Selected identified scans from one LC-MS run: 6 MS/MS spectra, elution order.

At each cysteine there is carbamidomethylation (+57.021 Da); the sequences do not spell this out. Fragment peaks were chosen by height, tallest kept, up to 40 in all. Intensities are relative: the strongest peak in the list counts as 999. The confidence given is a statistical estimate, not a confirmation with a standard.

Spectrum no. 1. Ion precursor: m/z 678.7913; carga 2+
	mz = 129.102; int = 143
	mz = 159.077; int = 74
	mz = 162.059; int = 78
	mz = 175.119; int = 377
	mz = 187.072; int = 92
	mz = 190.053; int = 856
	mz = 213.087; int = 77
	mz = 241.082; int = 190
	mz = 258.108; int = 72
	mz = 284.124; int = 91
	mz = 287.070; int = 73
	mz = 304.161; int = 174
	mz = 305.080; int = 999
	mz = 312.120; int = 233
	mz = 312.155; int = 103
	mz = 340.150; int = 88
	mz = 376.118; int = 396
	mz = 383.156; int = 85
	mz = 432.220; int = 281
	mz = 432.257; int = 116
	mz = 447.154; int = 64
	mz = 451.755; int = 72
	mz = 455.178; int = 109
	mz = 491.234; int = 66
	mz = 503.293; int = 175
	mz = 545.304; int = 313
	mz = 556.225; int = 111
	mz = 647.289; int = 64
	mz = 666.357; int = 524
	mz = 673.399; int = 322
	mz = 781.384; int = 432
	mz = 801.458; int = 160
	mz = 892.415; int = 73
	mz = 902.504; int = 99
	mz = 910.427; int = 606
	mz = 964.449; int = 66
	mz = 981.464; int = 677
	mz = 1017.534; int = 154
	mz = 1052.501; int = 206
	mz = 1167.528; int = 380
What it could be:
#1 (+42.01)-M(+15.99)DAAEDYAKER, 0.99
Protein match: Aspartate--tRNA ligase, cytoplasmic (DARS1, P14868); Stretches of unproven order: none
Marked peaks:
- 159.077: internal DA-CO
- 162.059: a1
- 175.119: y1
- 187.072: internal DA
- 190.053: b1
- 241.082: b2-CH4SO
- 258.108: internal DAA
- 287.070: b2-H2O
- 304.161: y2
- 305.080: b2
- 312.120: b3-CH4SO
- 376.118: b3
- 383.156: b4-CH4SO
- 432.257: y3
- 447.154: b4
- 491.234: y8++
- 503.293: y4
- 666.357: y5
- 781.384: y6
- 892.415: y7-H2O
- 910.427: y7
- 981.464: y8
- 1052.501: y9
- 1167.528: y10

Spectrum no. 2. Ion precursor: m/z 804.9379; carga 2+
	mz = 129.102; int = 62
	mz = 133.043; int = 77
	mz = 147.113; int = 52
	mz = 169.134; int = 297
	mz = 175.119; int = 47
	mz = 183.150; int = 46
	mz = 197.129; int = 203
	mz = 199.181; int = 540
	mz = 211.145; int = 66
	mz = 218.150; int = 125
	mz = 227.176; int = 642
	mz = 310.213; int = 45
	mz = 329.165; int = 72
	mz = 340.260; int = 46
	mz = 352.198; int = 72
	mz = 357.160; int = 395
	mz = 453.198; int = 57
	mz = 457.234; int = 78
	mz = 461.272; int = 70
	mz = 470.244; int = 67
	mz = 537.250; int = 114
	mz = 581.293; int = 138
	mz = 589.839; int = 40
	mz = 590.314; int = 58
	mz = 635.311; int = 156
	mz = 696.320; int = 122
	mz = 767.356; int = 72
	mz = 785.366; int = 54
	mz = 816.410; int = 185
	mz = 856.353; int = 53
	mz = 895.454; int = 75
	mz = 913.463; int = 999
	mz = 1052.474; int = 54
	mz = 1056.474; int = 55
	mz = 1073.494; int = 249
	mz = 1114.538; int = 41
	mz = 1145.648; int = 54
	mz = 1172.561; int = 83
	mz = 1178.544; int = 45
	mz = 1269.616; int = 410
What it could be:
#1 LLLPVCPPEEKDAK, 0.99
Protein match: Glutathione S-transferase A1 (GSTA1, P08263); Stretches of unproven order: P8-E9, K11-D12
Marked peaks:
- 129.102: y1-H2O
- 133.043: imm(C(cam))
- 147.113: y1
- 169.134: internal PV-CO
- 183.150: internal LP-CO
- 197.129: internal PV
- 199.181: a2
- 211.145: internal LP
- 218.150: y2
- 227.176: b2
- 310.213: internal LPV
- 340.260: b3
- 357.160: internal PVC
- 453.198: internal PPEE
- 457.234: y8++
- 461.272: y4
- 470.244: internal LPVC
- 537.250: y9++
- 581.293: internal PPEEK
- 590.314: y5
- 635.311: y11++
- 696.320: internal PPEEKD
- 816.410: y7
- 895.454: y8-H2O
- 913.463: y8
- 1056.474: y9-NH3
- 1073.494: y9
- 1172.561: y10
- 1269.616: y11

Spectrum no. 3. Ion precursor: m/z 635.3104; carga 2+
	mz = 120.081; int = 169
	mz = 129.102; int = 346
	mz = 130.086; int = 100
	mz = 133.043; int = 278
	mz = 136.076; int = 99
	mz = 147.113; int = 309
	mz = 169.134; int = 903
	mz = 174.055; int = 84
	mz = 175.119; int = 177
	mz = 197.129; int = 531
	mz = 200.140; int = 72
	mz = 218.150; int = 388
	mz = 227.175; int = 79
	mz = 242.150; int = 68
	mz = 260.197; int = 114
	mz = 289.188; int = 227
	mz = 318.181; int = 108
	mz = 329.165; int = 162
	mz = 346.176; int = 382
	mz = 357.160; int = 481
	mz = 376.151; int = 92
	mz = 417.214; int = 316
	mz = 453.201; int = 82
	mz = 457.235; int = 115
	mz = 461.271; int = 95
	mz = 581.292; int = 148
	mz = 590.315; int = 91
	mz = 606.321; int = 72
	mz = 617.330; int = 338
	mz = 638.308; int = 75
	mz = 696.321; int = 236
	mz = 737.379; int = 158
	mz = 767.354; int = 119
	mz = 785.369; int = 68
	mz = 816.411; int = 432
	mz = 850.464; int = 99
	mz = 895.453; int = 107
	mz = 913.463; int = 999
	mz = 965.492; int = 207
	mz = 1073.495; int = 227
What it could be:
#1 PVCPPEEKDAK, 0.99
Protein match: Glutathione S-transferase A1 (GSTA1, P08263); Stretches of unproven order: P1-V2, P5-E6, K8-D9
Marked peaks:
- 129.102: y1-H2O
- 130.086: y1-NH3
- 133.043: imm(C(cam))
- 147.113: y1
- 169.134: a2
- 197.129: b2
- 200.140: y2-H2O
- 218.150: y2
- 329.165: a3
- 357.160: b3
- 453.201: internal PPEE
- 457.235: y8++
- 461.271: y4
- 581.292: internal PPEEK
- 590.315: y5
- 696.321: internal PPEEKD
- 816.411: y7
- 895.453: y8-H2O
- 913.463: y8
- 1073.495: y9

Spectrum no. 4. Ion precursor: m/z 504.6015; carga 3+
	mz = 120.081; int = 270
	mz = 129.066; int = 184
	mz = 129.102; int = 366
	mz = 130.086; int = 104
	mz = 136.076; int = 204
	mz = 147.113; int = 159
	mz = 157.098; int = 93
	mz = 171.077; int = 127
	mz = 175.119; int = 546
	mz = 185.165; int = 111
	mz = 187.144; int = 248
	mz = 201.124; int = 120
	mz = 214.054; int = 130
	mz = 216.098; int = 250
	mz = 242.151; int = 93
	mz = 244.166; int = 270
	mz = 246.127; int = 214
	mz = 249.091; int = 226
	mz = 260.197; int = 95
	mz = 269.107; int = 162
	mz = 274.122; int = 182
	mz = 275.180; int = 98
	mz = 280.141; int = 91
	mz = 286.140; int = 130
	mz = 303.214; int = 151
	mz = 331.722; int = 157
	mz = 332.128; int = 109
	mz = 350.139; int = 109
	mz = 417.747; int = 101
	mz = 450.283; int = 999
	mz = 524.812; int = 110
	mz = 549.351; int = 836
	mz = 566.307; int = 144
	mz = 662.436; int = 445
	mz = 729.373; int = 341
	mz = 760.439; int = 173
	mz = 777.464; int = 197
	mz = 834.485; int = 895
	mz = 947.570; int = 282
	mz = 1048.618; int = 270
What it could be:
#1 TNTM(+15.99)TLGDIVFKR, 0.99
Protein match: Fatty acid-binding protein, liver (FABP1, P07148); Stretches of unproven order: T1-N2, T3-M4
Marked peaks:
- 120.081: imm(F)
- 175.119: y1
- 216.098: b2
- 249.091: internal TM(+15.99)
- 275.180: y4++
- 286.140: internal LGD
- 303.214: y2
- 331.722: y5++
- 332.128: internal TM(+15.99)T-H2O
- 350.139: internal TM(+15.99)T
- 417.747: y7++
- 450.283: y3
- 524.812: y9++
- 549.351: y4
- 662.436: y5
- 760.439: y6-NH3
- 777.464: y6
- 834.485: y7
- 947.570: y8
- 1048.618: y9

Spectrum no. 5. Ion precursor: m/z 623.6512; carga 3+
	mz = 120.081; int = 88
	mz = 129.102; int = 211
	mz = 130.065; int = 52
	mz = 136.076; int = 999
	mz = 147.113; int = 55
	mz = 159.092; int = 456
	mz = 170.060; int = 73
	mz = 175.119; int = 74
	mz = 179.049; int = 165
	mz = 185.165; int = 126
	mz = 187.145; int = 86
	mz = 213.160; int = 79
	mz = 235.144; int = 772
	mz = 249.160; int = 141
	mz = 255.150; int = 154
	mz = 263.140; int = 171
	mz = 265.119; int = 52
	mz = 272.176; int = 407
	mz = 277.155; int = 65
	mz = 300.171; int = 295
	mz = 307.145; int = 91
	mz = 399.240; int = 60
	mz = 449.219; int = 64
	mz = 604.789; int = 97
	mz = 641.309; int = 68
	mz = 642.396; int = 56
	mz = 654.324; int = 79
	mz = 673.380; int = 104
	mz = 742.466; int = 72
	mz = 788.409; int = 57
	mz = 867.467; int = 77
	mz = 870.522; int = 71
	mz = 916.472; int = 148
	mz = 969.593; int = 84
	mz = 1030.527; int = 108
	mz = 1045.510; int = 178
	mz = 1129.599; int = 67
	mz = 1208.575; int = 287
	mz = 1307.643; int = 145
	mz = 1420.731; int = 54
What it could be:
#1 YVWLVYEQDRPLKC, 0.99
Protein match: Phosphatidylethanolamine-binding protein 1 (PEBP1, P30086); Stretches of unproven order: Y1-V2, R10-L12
Marked peaks:
- 136.076: imm(Y)
- 159.092: imm(W)
- 179.049: y1
- 185.165: internal LV-CO
- 213.160: internal LV
- 235.144: a2
- 263.140: b2
- 272.176: internal WL-CO
- 300.171: internal WL
- 307.145: y2
- 399.240: internal VWL
- 449.219: b3
- 604.789: y9++
- 654.324: y10++
- 673.380: y5
- 788.409: y6
- 916.472: y7
- 1045.510: y8
- 1208.575: y9
- 1307.643: y10
- 1420.731: y11

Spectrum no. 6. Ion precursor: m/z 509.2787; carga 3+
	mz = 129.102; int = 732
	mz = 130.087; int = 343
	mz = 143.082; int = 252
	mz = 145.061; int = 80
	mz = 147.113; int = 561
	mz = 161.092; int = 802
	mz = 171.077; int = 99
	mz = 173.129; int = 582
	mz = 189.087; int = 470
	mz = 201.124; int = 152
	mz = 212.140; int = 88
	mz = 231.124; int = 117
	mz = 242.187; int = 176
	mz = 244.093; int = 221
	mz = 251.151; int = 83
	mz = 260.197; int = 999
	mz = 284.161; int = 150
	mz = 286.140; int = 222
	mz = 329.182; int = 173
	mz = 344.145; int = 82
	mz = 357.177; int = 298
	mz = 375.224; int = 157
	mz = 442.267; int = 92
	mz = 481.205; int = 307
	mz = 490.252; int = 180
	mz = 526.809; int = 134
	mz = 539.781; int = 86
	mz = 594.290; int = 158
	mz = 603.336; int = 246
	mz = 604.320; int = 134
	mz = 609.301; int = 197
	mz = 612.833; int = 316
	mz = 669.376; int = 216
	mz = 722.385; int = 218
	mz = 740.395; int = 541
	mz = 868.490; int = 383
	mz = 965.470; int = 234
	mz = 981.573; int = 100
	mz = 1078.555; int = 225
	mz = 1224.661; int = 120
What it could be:
#1 TSLGDAIKHLDDLK, 0.99
Protein match: Hemoglobin subunit gamma-2 (HBG2, P69892); Stretches of unproven order: T1-S2, G4-D5
Marked peaks:
- 129.102: y1-H2O
- 130.087: y1-NH3
- 147.113: y1
- 161.092: a2
- 171.077: b2-H2O
- 173.129: internal SL-CO
- 189.087: b2
- 201.124: internal SL
- 242.187: y2-H2O
- 244.093: internal GDA
- 251.151: internal HL
- 260.197: y2
- 284.161: b3-H2O
- 286.140: internal LGD
- 344.145: internal LDD
- 357.177: internal LGDA
- 375.224: y3
- 481.205: internal HLDD
- 490.252: y4
- 526.809: y9++
- 603.336: y5
- 604.320: y11-NH3++
- 612.833: y11++
- 669.376: y12++
- 722.385: y6-H2O
- 740.395: y6
- 868.490: y7
- 981.573: y8
- 1224.661: y11

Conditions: Sample origin: Homo sapiens. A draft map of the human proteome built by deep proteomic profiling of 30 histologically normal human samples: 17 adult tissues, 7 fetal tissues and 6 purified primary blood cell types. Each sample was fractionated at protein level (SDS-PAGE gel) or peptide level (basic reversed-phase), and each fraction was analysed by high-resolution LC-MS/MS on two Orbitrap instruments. Experimental condition: clinical group: histologically normal; time: fetal; material: liver; extract: basic reversed-phase peptide fractionation; method: basic reversed-phase fractionation, LTQ Orbitrap Elite; fraction: 02. The experiment used HCD for fragmentation.